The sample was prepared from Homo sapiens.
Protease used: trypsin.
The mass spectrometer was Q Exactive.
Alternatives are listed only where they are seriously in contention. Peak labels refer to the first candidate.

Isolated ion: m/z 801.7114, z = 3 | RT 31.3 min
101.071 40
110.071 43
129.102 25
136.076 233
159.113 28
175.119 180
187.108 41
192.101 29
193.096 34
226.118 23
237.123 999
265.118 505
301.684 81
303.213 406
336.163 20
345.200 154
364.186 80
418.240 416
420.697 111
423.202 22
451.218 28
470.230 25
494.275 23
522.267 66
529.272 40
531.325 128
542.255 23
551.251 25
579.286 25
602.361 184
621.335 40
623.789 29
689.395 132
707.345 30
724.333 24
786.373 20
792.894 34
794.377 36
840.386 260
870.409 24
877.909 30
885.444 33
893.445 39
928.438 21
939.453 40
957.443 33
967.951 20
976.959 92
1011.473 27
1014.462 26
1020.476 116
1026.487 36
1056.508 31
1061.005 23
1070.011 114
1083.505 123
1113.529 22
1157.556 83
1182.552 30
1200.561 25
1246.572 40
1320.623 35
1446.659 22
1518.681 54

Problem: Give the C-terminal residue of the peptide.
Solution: It is arginine (R).

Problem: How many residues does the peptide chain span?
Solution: Number of residues: 23.

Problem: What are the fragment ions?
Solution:
- y1 +R, 175.119
- y2 +K, 303.213
- y3 +D, 418.240
- y4 +I, 531.325
- y5 +A, 602.361
- y5^2, 301.684
- y6 +S, 689.395
- y6^2, 345.200
- y7 +C(+47.98), 840.386
- y7^2, 420.697
- y8 +V, 939.453
- y8^2, 470.230
- y9 +S, 1026.487
- y10 +G, 1083.505
- y10^2, 542.255
- y11 +Y, 1246.572
- y11^2, 623.789
- y15, 1518.681
- y17^2 +HV, 877.909
- y18^2 +T, 928.438
- y19^2 +P, 976.959
- y20^2 +S, 1020.476
- y21^2 +V, 1070.011
- b2 +TY, 265.118
- b3 +V, 364.186
- b4 +S, 451.218
- b7 +PTH, 786.373
- b8 +V, 885.444
- b12, 1157.556
- b12^2, 579.286
- b13 +Y, 1320.623
- y19-18^2, 967.951
- y21-18^2, 1061.005
- b15-18, 1446.659
- a2, 237.123
- internal VS-28, 159.113
- internal VS, 187.108
- immonium H, 110.071
- immonium Y, 136.076

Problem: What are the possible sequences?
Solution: {"TYVSPTHVGSGAYGSVC(+47.98)SAIDKR": 0.90}